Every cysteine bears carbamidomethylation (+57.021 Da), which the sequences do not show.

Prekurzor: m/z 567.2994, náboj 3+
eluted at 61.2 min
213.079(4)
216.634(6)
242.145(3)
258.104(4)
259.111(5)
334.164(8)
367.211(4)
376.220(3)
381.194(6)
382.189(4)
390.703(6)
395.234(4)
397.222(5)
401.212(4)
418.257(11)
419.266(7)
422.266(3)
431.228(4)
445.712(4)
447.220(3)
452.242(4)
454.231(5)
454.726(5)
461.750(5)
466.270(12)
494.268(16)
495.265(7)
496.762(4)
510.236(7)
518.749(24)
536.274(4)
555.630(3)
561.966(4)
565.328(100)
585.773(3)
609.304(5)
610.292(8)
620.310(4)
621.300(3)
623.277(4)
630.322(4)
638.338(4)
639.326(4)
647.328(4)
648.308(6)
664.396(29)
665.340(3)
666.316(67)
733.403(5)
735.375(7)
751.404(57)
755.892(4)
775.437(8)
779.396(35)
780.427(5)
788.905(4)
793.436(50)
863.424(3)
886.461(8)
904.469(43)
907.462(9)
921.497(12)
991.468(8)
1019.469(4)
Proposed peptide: ATAHLDGLQEVFGLTK
Confidence: high
Modifications: none | Elemental formula: C76H122N20O24 | Calculated mass: 1698.8941 Da | Precursor error: -10.4 ppm | Intensity explained: 74%
Ion assignments:
m/z 258.104: int. QE
m/z 381.194: b8-H2O 2+
m/z 397.222: y7 2+
m/z 418.257: y4
m/z 445.712: b9-NH3 2+
m/z 452.242: y8-H2O 2+
m/z 454.231: b9 2+
m/z 466.270: a5
m/z 494.268: b5
m/z 510.236: b10-NH3 2+
m/z 518.749: b10 2+
m/z 565.328: y5
m/z 648.308: b7-H2O
m/z 664.396: y6
m/z 666.316: b7
m/z 751.404: a8
m/z 755.892: y14-NH3 2+
m/z 775.437: y7-H2O
m/z 779.396: b8
m/z 793.436: y7
m/z 904.469: y8-NH3
m/z 907.462: b9
m/z 921.497: y8
m/z 1019.469: b10-NH3

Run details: Proteins were cut into peptides with trypsin.